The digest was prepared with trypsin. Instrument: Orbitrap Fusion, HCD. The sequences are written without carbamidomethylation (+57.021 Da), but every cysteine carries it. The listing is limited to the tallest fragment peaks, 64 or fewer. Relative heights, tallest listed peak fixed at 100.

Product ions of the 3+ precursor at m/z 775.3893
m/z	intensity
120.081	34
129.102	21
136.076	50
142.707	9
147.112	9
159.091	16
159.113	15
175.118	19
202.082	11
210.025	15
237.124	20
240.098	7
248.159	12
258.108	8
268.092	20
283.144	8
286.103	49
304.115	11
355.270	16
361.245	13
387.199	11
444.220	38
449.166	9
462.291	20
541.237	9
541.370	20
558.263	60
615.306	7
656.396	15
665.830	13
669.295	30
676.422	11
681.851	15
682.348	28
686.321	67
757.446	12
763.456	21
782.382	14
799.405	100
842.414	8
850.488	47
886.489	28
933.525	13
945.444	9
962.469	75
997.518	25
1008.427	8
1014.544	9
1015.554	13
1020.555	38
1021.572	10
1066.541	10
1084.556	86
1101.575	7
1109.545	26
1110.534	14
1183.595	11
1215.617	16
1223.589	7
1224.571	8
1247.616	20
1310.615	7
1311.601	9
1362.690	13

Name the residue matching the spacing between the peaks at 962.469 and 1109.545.
That is a gap of 147.076, so it matches phenylalanine (F) (residue mass 147.068).

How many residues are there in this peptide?
It contains 20 residues.

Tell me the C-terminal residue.
It is arginine (R).

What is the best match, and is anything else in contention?
  KLISVDTEQSNFYLQNGPDR: confident, 99%

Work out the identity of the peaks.
F immonium	120.081
Y immonium	136.076
y1	175.118
int. SN	202.082
int. EQ-H2O	240.098
int. EQ	258.108
b3	355.270
y3	387.199
y4	444.220
y5-NH3	541.237
b5	541.370
y5	558.263
b6	656.396
y6-NH3	669.295
b12^2+	681.851
y6	686.321
b7	757.446
y7-NH3	782.382
y7	799.405
b8	886.489
y8-NH3	945.444
y8	962.469
b9-NH3	997.518
b9	1014.544
b10-NH3	1084.556
b10	1101.575
y9	1109.545
b11	1215.617
y10	1223.589
y11	1310.615
b12	1362.690
Likely co-fragmented peptide: DSTYSM[Oxidation]SSTLTLTK/2 at m/z 775.87, with y1 147.112, y2 248.159, b3 304.115, y3 361.245, y4 462.291, y6 676.422, y7 763.456, y8 850.488, y11 1247.616